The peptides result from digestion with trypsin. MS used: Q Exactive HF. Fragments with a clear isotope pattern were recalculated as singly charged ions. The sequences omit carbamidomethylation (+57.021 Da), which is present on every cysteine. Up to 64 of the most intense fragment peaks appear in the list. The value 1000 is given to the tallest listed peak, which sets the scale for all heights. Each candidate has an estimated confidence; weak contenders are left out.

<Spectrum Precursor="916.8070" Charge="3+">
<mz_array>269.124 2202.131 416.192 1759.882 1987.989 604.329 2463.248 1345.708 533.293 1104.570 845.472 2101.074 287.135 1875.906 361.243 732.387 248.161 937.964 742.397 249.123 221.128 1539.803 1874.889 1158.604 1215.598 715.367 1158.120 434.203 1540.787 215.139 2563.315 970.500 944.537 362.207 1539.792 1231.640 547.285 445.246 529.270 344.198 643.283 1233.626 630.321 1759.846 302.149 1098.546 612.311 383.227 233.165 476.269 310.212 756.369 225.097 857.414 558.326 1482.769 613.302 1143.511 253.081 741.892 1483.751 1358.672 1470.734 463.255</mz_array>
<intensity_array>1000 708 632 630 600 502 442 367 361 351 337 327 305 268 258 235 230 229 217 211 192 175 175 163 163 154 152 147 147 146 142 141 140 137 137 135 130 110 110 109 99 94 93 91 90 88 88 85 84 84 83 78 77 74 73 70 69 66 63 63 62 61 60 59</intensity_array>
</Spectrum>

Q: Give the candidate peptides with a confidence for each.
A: NATFITLIDGYGHLQCVLQAGDLTK
Certainty: near certain

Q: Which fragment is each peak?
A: 248.161 -> y2 | 361.243 -> y3 | 476.269 -> y4 | 533.293 -> y5 | 604.329 -> y6 | 732.387 -> y7 | 845.472 -> y8 | 944.537 -> y9 | 1104.570 -> y10 | 1345.708 -> y12 | 1482.769 -> y13 | 741.892 -> y13^2 | 1539.792 -> y14 | 1759.882 -> y16 | 1874.889 -> y17 | 937.964 -> y17^2 | 1987.989 -> y18 | 2101.074 -> y19 | 2202.131 -> y20 | 1231.640 -> y22^2 | 2563.315 -> y23 | 287.135 -> b3 | 434.203 -> b4 | 547.285 -> b5 | 715.367 -> y7-NH3 | 1215.598 -> y11-NH3 | 269.124 -> b3-H2O | 416.192 -> b4-H2O | 529.270 -> b5-H2O | 630.321 -> b6-H2O | 215.139 -> internal IT | 221.128 -> internal TF-CO | 249.123 -> internal TF | 344.198 -> internal TFI-H2O | 362.207 -> internal TFI | 463.255 -> internal TFIT | 1540.787 -> y14 isotope | 1875.906 -> y17 isotope

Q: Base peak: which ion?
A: At m/z 269.124 the ion is b3-H2O, which denotes the first 3 residues (NAT), charge 1+ after loss of water.